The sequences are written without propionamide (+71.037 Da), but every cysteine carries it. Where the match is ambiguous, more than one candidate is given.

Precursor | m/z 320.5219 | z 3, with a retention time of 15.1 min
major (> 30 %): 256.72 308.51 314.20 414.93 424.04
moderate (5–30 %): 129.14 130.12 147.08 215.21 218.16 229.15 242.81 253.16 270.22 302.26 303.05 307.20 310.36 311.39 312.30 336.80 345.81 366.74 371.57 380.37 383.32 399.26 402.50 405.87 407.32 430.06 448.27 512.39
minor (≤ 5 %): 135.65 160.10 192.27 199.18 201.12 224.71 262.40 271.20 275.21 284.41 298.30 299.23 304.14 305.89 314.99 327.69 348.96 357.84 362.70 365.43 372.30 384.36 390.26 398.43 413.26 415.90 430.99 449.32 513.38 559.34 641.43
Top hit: IRLEETAK [high]
Elemental formula: C41H74N12O14
Precursor mass error: -0.9 ppm
Intensity explained: 44%
Bonds covered: 7 of 7
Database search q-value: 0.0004
Ion assignments: 147.08 is y1, 218.16 is y2, 448.27 is y4, 345.81 is y6++, 424.04 is y7++, 270.22 is b2, 383.32 is b3, 512.39 is b4, 256.72 is b4++, 641.43 is b5, 129.14 is y1-H2O, 302.26 is y3-NH3, 336.80 is y6-H2O++, 414.93 is y7-H2O++, 253.16 is b2-NH3, 449.32 is y4 iso1, 513.38 is b4 iso1

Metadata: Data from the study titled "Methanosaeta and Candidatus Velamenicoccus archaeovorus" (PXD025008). Sample conditions: run type: fraction series; organism: Methanosaeta and Candidatus Velamenicoccus archaeovorus (enrichment culture); material: cells; medium: methanogenic medium with limonene as carbon source; fraction: gel slice 10. Peptides were produced with trypsin as the protease. MS/MS on LTQ Orbitrap Velos, fragmentation by CID. Fragment m/z values are accurate only to about 0.5.